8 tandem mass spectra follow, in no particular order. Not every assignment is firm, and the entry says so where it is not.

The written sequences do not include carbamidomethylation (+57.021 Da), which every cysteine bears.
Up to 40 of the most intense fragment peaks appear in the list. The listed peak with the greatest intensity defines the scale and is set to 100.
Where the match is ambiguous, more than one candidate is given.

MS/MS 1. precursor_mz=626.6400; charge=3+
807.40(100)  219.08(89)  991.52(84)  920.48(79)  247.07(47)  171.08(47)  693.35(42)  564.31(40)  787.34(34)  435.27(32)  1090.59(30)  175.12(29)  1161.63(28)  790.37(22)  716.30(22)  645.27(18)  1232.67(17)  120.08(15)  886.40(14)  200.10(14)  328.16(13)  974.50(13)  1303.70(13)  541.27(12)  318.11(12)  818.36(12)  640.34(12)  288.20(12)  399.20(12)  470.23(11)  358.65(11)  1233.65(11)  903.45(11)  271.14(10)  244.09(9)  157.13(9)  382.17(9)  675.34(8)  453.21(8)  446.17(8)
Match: DMAGAQAAAVALNEEFLR at M+1 (0.90)
Chemical formula: C80H129N23O27S
Monoisotopic mass: 1875.9149 Da
Identified fragments: imm. F 120.08, y1 175.12, int. AQ 200.10, a2 219.08, int. NE 244.09, b2 247.07, int. AQA 271.14, y2 288.20, b3 318.11, int. AGAQ 328.16, y3 435.27, b5 446.17, y4 564.31, b7 645.27, y5-H2O 675.34, y5 693.35, b8 716.30, b9 787.34, y6-NH3 790.37, y6 807.40, y7-NH3 903.45, y7 920.48, y8-NH3 974.50, y8 991.52, y9 1090.59, y10 1161.63, y11 1232.67, y12 1303.70

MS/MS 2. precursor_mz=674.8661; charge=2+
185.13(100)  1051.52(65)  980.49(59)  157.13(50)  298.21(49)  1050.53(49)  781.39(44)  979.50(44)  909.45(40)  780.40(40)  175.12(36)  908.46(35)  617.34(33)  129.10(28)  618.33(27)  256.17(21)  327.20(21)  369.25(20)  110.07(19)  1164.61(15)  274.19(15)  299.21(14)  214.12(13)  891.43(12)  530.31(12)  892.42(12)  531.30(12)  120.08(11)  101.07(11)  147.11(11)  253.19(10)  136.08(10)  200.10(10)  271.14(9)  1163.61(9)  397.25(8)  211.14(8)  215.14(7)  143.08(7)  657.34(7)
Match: ALIAAQYSGAQ[Deamidated]VR (0.70); alternatively ALIAAQ[Deamidated]YSGAQVR (0.30)
These differ only in where the modification sits.
Identified fragments, taking the likeliest candidate: imm. Q 101.07, imm. Y 136.08, int. AA 143.08, a2 157.13, y1 175.12, b2 185.13, int. AQ 200.10, int. IAA 256.17, int. AAQ 271.14, y2 274.19, b3 298.21, b4 369.25, y5 531.30, y6 618.33, y7 781.39, y8-H2O 891.43, y8-NH3 892.42, y8 909.45, y9 980.49, y10 1051.52, y11 1164.61

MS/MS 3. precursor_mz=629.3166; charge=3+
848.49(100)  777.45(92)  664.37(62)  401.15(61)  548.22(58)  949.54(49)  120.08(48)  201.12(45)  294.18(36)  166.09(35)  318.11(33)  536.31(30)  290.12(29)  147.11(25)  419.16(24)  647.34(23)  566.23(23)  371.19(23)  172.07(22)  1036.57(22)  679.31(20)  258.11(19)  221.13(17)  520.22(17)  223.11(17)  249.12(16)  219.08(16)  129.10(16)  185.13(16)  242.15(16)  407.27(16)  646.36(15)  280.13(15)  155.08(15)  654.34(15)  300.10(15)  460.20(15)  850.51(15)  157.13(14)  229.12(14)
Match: MSATFIGNN[Deamidated]TAIQELFK (0.55); alternatively MSATFIGN[Deamidated]NTAIQELFK (0.45)
These differ only in where the modification sits.
Identified fragments, taking the likeliest candidate: imm. F 120.08, y1-H2O 129.10, y1 147.11, int. AI-CO 157.13, int. GN 172.07, int. AI 185.13, b2 219.08, int. TF-CO 221.13, int. IQ 242.15, int. TF 249.12, int. QE 258.11, b3 290.12, y2 294.18, int. IQE 371.19, y3 407.27, y4 536.31, y5-H2O 646.36, y5-NH3 647.34, y5 664.37, y6 777.45, y7 848.49, y8 949.54

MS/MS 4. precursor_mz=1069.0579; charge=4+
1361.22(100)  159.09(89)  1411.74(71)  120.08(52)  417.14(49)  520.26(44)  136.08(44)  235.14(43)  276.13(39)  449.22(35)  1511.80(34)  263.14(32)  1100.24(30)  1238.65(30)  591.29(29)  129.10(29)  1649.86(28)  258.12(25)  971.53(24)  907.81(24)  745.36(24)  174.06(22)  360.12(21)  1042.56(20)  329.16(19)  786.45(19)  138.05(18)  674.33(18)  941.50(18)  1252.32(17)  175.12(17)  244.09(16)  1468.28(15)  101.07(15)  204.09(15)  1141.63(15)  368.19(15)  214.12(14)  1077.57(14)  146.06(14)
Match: YVWAATAGGVFQSITPIEIDMIVGKDREGFFTNGLTLGAK (0.90)
Chemical formula: C196H302N48O57S
Monoisotopic mass: 4272.1929 Da
Identified fragments: imm. Q 101.07, imm. F 120.08, y1-H2O 129.10, imm. Y 136.08, imm. W 159.09, int. GGV 214.12, a2 235.14, int. WA 258.12, b2 263.14, int. FQ 276.13, int. WAA 329.16, b3 449.22, b4 520.26, b5 591.29, b6-H2O 674.33, b7-H2O 745.36, y25+++ 907.81, y26+++ 941.50, y20++ 1077.57, y25++ 1361.22, y26++ 1411.74, y27++ 1468.28, y28++ 1511.80

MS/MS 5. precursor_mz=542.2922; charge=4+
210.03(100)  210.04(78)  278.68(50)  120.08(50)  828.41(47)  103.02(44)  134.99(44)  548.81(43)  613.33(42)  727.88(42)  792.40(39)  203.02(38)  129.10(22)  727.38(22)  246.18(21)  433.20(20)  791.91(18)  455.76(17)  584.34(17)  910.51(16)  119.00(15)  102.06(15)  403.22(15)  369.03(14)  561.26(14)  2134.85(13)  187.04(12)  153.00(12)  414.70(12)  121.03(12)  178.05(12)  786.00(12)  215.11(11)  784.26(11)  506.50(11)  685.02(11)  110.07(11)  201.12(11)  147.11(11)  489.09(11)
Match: LGKDAVEDLESVGKGAVHDVK (0.90)
Chemical formula: C93H156N26O33
Monoisotopic mass: 2165.1328 Da
Identified fragments: imm. E 102.06, imm. H 110.07, y1-H2O 129.10, y1 147.11, y2 246.18, y9++ 455.76, y11++ 548.81, b6 584.34, y12++ 613.33, y20+++ 685.02, y14++ 727.38, y15++ 791.91, b8 828.41, y9 910.51

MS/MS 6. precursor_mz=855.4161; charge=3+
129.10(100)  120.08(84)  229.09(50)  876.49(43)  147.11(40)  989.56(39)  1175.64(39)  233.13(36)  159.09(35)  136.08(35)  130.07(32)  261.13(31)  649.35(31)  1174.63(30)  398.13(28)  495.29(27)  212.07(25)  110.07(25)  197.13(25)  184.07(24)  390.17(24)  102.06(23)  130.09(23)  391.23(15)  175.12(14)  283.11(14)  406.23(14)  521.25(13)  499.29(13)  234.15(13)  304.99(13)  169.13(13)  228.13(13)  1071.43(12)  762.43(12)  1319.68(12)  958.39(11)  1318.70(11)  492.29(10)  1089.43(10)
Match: EGNDLYHEMIESGVINLKDATSK at M+1 (0.90)
Chemical formula: C109H175N29O40S
Monoisotopic mass: 2562.2272 Da
Identified fragments: a1 102.06, imm. H 110.07, y1-H2O 129.10, y1-NH3 130.09, imm. Y 136.08, y1 147.11, y3-H2O++ 159.09, int. IN 228.13, y2 234.15, b3-H2O 283.11, b4-H2O 398.13, y4 406.23, y9++ 495.29, y5 521.25, y6 649.35, y7 762.43, y8 876.49, b8 958.39, y9 989.56, b9-H2O 1071.43, b9 1089.43

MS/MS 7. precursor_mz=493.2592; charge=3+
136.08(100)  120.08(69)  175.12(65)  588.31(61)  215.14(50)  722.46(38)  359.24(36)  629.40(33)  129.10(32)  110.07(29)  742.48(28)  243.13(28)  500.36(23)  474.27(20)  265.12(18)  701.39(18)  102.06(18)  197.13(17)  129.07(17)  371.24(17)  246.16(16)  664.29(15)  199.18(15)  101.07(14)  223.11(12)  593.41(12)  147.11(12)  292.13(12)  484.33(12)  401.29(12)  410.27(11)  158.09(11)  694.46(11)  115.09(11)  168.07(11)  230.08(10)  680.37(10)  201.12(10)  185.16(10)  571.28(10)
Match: N[Deamidated]KYQELINDIAR (0.80); alternatively NKYQ[Deamidated]ELINDIAR (0.20)
These differ only in where the modification sits.
Identified fragments, taking the likeliest candidate: imm. Q 101.07, imm. E 102.06, imm. Y 136.08, y1-NH3 158.09, y1 175.12, y2 246.16, y3 359.24, y4 474.27, y5-NH3 571.28, y5 588.31, b5 664.29, y6 701.39

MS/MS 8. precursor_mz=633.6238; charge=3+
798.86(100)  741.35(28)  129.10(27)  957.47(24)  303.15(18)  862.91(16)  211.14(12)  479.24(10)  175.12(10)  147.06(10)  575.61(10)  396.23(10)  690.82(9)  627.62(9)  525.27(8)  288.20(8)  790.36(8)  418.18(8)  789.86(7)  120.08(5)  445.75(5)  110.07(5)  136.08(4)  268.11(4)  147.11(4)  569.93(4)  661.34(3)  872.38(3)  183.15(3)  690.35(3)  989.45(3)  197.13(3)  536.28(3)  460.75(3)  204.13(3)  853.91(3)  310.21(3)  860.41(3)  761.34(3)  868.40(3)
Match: [Carbamyl]-MKDTDSEEEIREAFR (0.99)
Chemical formula: C77H123N23O31S
Monoisotopic mass: 1897.8476 Da
Identified fragments: imm. F 120.08, a1 147.06, y1 175.12, b2 303.15, y6++ 396.23, b3 418.18, y7++ 460.75, y8++ 525.27, y14+++ 575.61, p-H2O+++ 627.62, y5-NH3 661.34, y11++ 690.82, y12++ 741.35, y13-H2O++ 789.86, y13-NH3++ 790.36, y13++ 798.86, y14-H2O++ 853.91, y14++ 862.91

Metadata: The sample analysed here came from Homo sapiens. The digest was prepared with trypsin. Fragment ions were generated by HCD.